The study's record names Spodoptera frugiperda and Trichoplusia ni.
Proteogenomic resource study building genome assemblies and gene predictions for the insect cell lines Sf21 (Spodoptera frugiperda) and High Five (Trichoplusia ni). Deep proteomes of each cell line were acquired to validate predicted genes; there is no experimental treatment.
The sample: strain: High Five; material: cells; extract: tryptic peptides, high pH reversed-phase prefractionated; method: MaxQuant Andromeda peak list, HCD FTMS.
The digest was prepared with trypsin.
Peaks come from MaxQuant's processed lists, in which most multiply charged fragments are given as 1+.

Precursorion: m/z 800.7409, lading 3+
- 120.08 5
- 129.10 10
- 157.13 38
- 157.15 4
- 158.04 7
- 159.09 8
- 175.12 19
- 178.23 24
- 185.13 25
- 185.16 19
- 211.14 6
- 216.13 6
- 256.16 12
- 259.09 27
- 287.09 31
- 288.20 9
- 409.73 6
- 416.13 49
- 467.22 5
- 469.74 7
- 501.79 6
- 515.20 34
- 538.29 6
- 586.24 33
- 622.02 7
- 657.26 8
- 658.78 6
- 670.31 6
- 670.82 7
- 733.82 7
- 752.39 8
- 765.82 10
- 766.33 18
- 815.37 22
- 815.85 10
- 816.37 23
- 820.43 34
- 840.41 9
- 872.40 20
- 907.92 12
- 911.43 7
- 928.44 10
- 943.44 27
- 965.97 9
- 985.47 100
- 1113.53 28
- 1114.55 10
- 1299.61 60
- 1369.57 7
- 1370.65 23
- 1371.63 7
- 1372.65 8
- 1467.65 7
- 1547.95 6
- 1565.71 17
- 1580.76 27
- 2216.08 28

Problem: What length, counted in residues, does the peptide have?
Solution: Peptide length = 21 residues.

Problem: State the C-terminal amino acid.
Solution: Residue: arginine (R).

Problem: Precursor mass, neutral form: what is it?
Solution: 2399.201 Da, calculated as (m/z − 1.00728) × 3.

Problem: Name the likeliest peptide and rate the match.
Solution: AIASKPDHPLAWQGLANYYER
Estimated probability: 99%

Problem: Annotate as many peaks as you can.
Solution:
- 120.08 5 [none]
- 129.10 10 [none]
- 157.13 38 [a2]
- 157.15 4 [none]
- 158.04 7 [none]
- 159.09 8 [imm. W]
- 175.12 19 [y1]
- 178.23 24 [none]
- 185.13 25 [b2]
- 185.16 19 [none]
- 211.14 6 [int. PL]
- 216.13 6 [int. SK]
- 256.16 12 [b3]
- 259.09 27 [none]
- 287.09 31 [none]
- 288.20 9 [none]
- 409.73 6 [none]
- 416.13 49 [none]
- 467.22 5 [none]
- 469.74 7 [none]
- 501.79 6 [none]
- 515.20 34 [none]
- 538.29 6 [none]
- 586.24 33 [none]
- 622.02 7 [none]
- 657.26 8 [none]
- 658.78 6 [none]
- 670.31 6 [none]
- 670.82 7 [none]
- 733.82 7 [none]
- 752.39 8 [none]
- 765.82 10 [none]
- 766.33 18 [none]
- 815.37 22 [y6]
- 815.85 10 [none]
- 816.37 23 [none]
- 820.43 34 [b8]
- 840.41 9 [none]
- 872.40 20 [none]
- 907.92 12 [y15-H2O++]
- 911.43 7 [y7-NH3]
- 928.44 10 [y7]
- 943.44 27 [none]
- 965.97 9 [none]
- 985.47 100 [y8]
- 1113.53 28 [y9]
- 1114.55 10 [none]
- 1299.61 60 [y10]
- 1369.57 7 [none]
- 1370.65 23 [y11]
- 1371.63 7 [none]
- 1372.65 8 [none]
- 1467.65 7 [none]
- 1547.95 6 [none]
- 1565.71 17 [none]
- 1580.76 27 [y13]
- 2216.08 28 [y19]

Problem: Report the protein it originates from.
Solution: Tetratricopeptide repeat protein 37 (LOC113507019, A0A7E5WZQ4, Trichoplusia ni), residues 61 to 81.

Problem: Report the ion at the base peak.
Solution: The ion at m/z 985.47 is y8, corresponding to the last 8 residues (GLANYYER), charge 1+.

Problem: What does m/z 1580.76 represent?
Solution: It is y13 at m/z 1580.76: the last 13 residues (PLAWQGLANYYER), charge 1+.